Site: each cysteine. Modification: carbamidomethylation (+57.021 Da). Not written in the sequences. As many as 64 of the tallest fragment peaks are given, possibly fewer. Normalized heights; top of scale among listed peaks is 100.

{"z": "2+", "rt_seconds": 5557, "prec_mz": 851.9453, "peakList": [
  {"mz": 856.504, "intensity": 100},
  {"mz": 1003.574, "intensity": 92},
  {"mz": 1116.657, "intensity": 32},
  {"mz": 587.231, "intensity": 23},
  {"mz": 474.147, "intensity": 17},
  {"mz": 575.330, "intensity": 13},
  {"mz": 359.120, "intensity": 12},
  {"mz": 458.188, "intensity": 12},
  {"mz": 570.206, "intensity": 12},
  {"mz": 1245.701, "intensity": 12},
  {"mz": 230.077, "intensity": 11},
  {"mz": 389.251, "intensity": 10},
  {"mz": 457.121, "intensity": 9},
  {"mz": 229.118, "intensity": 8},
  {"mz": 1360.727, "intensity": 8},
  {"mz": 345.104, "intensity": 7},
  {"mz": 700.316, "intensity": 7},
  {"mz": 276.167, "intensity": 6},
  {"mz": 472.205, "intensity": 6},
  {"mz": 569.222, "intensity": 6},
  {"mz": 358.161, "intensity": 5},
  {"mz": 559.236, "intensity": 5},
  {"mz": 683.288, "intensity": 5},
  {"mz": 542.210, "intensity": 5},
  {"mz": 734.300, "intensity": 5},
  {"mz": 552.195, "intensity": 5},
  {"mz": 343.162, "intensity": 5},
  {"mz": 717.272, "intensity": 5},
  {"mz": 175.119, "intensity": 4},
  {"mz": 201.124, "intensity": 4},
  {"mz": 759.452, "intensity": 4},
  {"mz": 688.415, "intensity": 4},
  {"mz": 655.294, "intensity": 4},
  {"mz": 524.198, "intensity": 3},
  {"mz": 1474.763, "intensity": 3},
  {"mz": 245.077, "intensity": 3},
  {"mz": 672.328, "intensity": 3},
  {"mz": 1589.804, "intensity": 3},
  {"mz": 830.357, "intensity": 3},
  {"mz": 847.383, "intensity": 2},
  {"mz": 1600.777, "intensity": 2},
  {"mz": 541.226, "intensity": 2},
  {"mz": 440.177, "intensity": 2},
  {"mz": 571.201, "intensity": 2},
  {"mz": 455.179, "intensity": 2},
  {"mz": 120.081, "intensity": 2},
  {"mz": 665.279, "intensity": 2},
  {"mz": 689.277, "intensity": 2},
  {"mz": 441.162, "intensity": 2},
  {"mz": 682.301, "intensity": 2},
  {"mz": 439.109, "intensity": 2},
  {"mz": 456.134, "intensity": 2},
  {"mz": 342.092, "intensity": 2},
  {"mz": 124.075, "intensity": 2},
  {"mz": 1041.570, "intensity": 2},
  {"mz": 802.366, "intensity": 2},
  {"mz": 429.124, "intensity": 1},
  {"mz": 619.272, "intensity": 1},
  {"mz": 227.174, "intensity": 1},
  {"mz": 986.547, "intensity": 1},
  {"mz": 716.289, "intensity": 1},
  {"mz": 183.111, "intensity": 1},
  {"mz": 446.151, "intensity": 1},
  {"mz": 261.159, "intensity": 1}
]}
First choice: IDNDEIFPALWITR, probability 99%
Mods: none
Monoisotopic mass: 1701.8726 Da
Error: +2.0 ppm
Cleavages seen: 13 of 13
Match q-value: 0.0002
Protein match: Col-46 (WBGene00112425, A0A2A6CC04)
Taxon: Pristionchus pacificus
Matched peaks: 120.081 [immonium F] | 175.119 [y1] | 201.124 [a2] | 229.118 [b2] | 230.077 [int. DN] | 245.077 [int. DE] | 261.159 [int. IF] | 276.167 [y2] | 343.162 [b3] | 345.104 [int. DND] | 358.161 [int. DEI] | 359.120 [int. NDE] | 389.251 [y3] | 440.177 [b4-18] | 441.162 [b4-17] | 458.188 [b4] | 472.205 [int. NDEI] | 474.147 [int. DNDE] | 559.236 [a5] | 569.222 [b5-18] | 570.206 [b5-17] | 575.330 [y4] | 587.231 [b5] | 682.301 [b6-18] | 683.288 [b6-17] | 688.415 [y5] | 700.316 [b6] | 759.452 [y6] | 830.357 [b7-17] | 847.383 [b7] | 856.504 [y7] | 986.547 [y8-17] | 1003.574 [y8] | 1116.657 [y9] | 1245.701 [y10] | 1360.727 [y11] | 1474.763 [y12] | 1589.804 [y13]

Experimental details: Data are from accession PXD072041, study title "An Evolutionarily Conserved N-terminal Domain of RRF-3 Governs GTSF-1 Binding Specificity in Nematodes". Species listed for the study: Caenorhabditis briggsae and Pristionchus pacificus. Gravid adult lysate immunoprecipitation; short SDS-PAGE run, in-gel trypsin digestion, StageTip desalting; nano-LC C18 94 min gradient on Q Exactive Plus, top 10 data-dependent acquisition, label-free quantification with MaxQuant. Sample conditions: material: whole animals (gravid adults); genotype: wild type; treatment: IgG control (rabbit IgG); time: adult; extract: immunoprecipitation. Enzyme: trypsin. Acquired on Q Exactive Plus with HCD.